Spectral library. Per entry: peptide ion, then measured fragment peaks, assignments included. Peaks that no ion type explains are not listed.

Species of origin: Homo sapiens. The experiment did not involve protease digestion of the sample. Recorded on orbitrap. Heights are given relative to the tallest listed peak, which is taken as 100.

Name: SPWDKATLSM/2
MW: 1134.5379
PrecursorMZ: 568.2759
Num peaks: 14
150.058 74 y(1)
157.097 100 a(2)
159.092 42 immonium W
185.092 45 b(2)
237.090 55 y(2)
353.160 5 b(3)-H2O
399.166 15 int(PWD)
486.198 14 b(4)
614.292 8 b(5)
667.319 10 b(6)-H2O
685.330 11 b(6)
768.367 17 b(7)-H2O
786.375 10 b(7)
899.469 9 b(8)
P(correct): 0.99

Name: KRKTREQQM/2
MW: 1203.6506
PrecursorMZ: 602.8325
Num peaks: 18
260.107 1 y(2)-H2O
261.091 1 y(2)-NH3
268.177 3 b(2)-NH3
285.204 1 b(2)
528.309 1 b(8)++
593.826 1 parent-H2O++
653.423 1 b(5)-NH3
771.495 2 a(6)
782.466 3 b(6)-NH3
792.367 3 y(6)
799.493 5 b(6)
903.436 1 y(7)-NH3
910.526 8 b(7)-NH3
920.463 11 y(7)
927.547 6 b(7)
1059.537 4 y(8)-NH3
1076.562 4 y(8)
1204.657 100 parent
P(correct): 0.99